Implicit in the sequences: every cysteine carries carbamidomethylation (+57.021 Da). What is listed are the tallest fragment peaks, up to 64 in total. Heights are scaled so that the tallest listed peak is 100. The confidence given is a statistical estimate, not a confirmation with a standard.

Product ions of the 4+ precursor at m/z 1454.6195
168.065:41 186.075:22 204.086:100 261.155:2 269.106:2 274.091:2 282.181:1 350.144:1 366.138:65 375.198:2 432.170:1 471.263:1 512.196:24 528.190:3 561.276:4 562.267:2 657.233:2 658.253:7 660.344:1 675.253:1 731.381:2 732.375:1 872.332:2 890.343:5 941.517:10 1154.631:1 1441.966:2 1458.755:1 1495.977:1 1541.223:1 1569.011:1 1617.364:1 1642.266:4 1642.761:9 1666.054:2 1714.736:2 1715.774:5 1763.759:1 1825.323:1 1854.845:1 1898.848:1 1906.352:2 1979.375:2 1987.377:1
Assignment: unassigned
Precursor neutral mass: 5814.449 Da

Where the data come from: Protease: trypsin. The peptide ions were fragmented by HCD.